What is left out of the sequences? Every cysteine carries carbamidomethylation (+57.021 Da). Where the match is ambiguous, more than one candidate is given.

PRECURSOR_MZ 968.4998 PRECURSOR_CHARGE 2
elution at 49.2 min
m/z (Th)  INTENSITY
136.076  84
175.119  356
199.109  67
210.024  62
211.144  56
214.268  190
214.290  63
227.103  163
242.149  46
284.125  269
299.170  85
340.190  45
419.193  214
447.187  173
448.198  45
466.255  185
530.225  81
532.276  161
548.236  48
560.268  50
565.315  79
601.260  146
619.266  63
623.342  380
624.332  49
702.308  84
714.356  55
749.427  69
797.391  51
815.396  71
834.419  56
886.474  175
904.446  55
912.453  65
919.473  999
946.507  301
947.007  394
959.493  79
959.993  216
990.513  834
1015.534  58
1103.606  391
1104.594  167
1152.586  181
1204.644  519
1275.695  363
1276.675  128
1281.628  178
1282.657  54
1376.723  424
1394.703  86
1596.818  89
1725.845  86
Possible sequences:
- IPEGYTATLAPQEVGPHR (0.99)
Modified residues: none; Elemental formula: C86H134N24O27; Calculated mass: 1934.9850 Da; Explained intensity: 62%; Protein: Uncharacterized protein (DPMN_118122, A0A9D4JN80); Protein positions: 2251-2268; Order not shown by the fragments: I1-P2, G4-Y5, P11-E13, G15-H17
Ion assignments: imm(Y) 136.076, y1 175.119, internal PE-CO 199.109, b2 211.144, internal PE 227.103, internal PEG 284.125, b3 340.190, internal PEGY 447.187, y4 466.255, a5 532.276, internal PEGYT 548.236, b5 560.268, y5 565.315, b7-H2O 714.356, b8-H2O 815.396, y8 919.473, p-H2O^2 959.493, p-NH3^2 959.993, y9 990.513, y10 1103.606, y11 1204.644, y12 1275.695, y13 1376.723, y15 1596.818, y16 1725.845

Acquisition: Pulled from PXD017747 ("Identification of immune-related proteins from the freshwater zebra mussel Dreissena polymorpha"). Species of origin: Dreissena polymorpha. Proteolysis was carried out with trypsin. Analysis was carried out on Q Exactive HF.